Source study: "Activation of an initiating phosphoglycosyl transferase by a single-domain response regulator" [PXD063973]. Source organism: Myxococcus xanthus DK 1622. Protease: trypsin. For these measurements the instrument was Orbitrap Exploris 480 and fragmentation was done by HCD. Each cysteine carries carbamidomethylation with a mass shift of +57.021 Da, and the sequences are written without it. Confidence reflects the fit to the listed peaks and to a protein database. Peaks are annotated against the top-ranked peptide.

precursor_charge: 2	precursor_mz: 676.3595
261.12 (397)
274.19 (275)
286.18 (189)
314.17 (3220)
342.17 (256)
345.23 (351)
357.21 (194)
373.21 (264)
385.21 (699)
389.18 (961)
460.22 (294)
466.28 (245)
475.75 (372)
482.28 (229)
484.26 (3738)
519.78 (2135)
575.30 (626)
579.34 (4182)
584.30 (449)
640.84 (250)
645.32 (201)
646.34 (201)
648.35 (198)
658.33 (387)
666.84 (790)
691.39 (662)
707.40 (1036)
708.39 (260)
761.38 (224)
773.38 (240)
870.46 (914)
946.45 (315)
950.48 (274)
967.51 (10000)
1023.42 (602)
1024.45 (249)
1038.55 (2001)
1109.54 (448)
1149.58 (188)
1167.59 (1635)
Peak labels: {"y2": 274.19, "y3": 345.23, "y5": 579.34, "y6": 707.40, "y7": 870.46, "y8": 967.51, "y8++": 484.26, "y9": 1038.55, "y9++": 519.78, "y10": 1167.59, "y10++": 584.30, "y11++": 640.84, "b3": 314.17, "b4": 385.21, "b6": 645.32, "b7": 773.38, "y8-NH3": 950.48, "y8-NH3++": 475.75, "y10-H2O": 1149.58, "y10-H2O++": 575.30, "a3": 286.18, "a4": 357.21, "internal PY": 261.12, "internal PYQ": 389.18, "internal APYQ": 460.22}
Call: ALEAPYQPHAVR (99%)
Mods: none | Chemical formula: C61H94N18O17 | Calculated monoisotopic mass: 1350.7044 Da | Precursor mass error: +0.0 ppm | Matched intensity: 87% | Protein match: Oxidoreductase, aldo/keto reductase family (MXAN_4003, Q1D590) | Residues: 313-324 | Protein's organism: Myxococcus xanthus | Order not fixed by the main ion series: P8-H9, V11-R12